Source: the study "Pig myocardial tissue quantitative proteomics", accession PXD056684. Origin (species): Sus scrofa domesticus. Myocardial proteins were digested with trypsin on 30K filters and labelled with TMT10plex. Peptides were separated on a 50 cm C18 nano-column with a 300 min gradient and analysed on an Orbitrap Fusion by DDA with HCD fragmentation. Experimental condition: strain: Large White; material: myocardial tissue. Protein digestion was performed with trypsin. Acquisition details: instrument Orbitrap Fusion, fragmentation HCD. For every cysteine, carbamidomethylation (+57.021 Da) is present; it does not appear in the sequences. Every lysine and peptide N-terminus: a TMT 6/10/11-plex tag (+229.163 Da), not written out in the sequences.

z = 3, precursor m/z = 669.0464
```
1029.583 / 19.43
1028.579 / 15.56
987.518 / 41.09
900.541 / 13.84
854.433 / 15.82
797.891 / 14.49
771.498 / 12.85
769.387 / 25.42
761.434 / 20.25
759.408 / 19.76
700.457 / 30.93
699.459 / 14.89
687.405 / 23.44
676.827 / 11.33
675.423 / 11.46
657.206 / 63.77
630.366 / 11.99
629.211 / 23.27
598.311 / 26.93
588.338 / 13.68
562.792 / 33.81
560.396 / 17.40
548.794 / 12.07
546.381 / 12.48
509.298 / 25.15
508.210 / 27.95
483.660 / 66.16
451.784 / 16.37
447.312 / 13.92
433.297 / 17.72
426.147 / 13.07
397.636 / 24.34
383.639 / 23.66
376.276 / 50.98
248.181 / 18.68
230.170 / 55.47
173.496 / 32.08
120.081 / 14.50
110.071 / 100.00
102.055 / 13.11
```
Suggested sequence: LLTTCECVVPNLK
Certainty: about even
Neutral mass: 2004.117 Da
Labelled peaks:
  376.276 y1 +K
  700.457 y4 +PNL
  102.055 imm E
  230.170 cleaved tag